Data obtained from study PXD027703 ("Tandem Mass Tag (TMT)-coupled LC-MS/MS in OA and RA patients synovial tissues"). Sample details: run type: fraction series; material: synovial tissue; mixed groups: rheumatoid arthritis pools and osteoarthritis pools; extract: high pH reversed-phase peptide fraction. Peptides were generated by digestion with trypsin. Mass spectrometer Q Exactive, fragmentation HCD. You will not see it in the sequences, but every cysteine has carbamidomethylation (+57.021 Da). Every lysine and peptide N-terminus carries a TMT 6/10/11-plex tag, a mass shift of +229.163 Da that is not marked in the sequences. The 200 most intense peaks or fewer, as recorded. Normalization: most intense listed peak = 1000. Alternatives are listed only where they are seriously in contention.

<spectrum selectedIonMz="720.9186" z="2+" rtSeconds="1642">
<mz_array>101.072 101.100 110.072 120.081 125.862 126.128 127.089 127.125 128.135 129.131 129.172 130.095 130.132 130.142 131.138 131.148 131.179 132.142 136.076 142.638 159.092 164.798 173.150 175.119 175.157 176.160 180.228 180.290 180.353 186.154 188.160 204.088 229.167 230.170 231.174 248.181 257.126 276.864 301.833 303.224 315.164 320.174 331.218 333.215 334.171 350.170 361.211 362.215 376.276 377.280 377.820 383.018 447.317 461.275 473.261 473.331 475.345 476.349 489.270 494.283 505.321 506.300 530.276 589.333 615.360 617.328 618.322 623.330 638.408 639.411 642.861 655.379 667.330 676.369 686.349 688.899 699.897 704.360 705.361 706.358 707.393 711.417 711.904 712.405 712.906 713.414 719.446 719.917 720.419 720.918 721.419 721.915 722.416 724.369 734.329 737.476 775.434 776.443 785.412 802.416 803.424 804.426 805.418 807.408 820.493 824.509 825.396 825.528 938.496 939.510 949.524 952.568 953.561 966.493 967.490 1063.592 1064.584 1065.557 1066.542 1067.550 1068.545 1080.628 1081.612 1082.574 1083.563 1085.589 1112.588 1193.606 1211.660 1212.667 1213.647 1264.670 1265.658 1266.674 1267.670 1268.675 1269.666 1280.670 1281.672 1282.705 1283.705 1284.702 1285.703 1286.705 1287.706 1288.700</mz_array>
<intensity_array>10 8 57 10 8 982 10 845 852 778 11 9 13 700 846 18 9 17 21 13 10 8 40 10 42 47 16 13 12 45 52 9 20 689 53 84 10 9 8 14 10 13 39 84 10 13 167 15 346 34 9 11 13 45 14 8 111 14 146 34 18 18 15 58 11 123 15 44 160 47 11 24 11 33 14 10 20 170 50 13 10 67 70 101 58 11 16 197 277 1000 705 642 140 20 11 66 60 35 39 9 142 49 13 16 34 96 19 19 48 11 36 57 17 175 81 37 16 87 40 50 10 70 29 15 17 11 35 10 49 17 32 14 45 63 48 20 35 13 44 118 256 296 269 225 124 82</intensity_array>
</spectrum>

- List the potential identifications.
  MQQSVYVK
Confidence in the match: 99%

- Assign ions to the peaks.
  101.072,immonium Q
126.128,reporter
127.125,reporter
128.135,reporter
129.131,reporter
130.132,reporter
130.142,reporter
131.138,reporter
131.148,reporter
132.142,reporter isotope
136.076,immonium Y
230.170,intact tag
231.174,intact tag isotope
257.126,int. QQ
315.164,int. QSV
333.215,a1+
350.170,int. SVY
361.211,b1+
362.215,b1+ isotope
376.276,y1+
377.280,y1+ isotope
461.275,a2+
475.345,y2+
476.349,y2+ isotope
489.270,b2+
589.333,a3+
617.328,b3+
638.408,y3+
639.411,y3+ isotope
676.369,a4+
686.349,b4-H2O+
704.360,b4+
705.361,b4+ isotope
706.358,b4+ 2nd isotope
712.405,prec-NH3++
712.906,prec-NH3++ isotope
713.414,prec-NH3++ 2nd isotope
720.918,prec++
721.419,prec++ isotope
721.915,prec++ 2nd isotope
722.416,prec++ 3rd isotope
737.476,y4+
775.434,a5+
776.443,a5+ isotope
785.412,b5-H2O+
803.424,b5+
804.426,b5+ isotope
824.509,y5+
938.496,a6+
952.568,y6+
966.493,b6+
967.490,b6+ isotope
1063.592,y7-NH3+
1065.557,b7+
1080.628,y7+
Probably mixed in: TYETTLEK, 2+, precursor 721.91. Ions: b2+ 494.283, y2+ 505.321, y4+ 719.446, b4+ 724.369, y5+ 820.493, b7+ 1067.550